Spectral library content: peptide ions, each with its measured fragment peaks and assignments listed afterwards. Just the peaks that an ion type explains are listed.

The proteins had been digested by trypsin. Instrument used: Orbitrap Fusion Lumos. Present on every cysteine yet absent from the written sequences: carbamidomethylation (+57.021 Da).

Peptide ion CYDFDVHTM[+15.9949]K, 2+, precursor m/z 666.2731
BEGIN PEAKS
Mz 110.070 Int 0.06 "imm(H)"
Mz 120.080 Int 0.03 "imm(F)"
Mz 129.101 Int 0.04 "y1-H2O"
Mz 133.043 Int 0.21 "a1"
Mz 136.075 Int 0.05 "imm(Y)"
Mz 147.112 Int 0.04 "y1"
Mz 294.148 Int 0.06 "y2"
Mz 296.105 Int 1.00 "a2"
Mz 324.098 Int 0.13 "b2"
Mz 331.194 Int 0.05 "y3-CH4SO"
Mz 395.191 Int 0.11 "y3"
Mz 439.126 Int 0.24 "b3"
Mz 468.253 Int 0.08 "y4-CH4SO"
Mz 514.242 Int 0.04 "y4-H2O"
Mz 532.248 Int 0.11 "y4"
Mz 567.320 Int 0.08 "y5-CH4SO"
Mz 631.312 Int 0.08 "y5"
Mz 634.265 Int 0.04 "precursor-CH4SO 2+"
Mz 682.348 Int 0.06 "y6-CH4SO"
Mz 701.209 Int 0.04 "b5"
Mz 746.337 Int 0.05 "y6"
Mz 829.408 Int 0.10 "y7-CH4SO"
Mz 893.410 Int 0.08 "y7"
Mz 944.442 Int 0.24 "y8-CH4SO"
Mz 1008.450 Int 0.23 "y8"
END PEAKS
Estimated confidence: very strong, 99%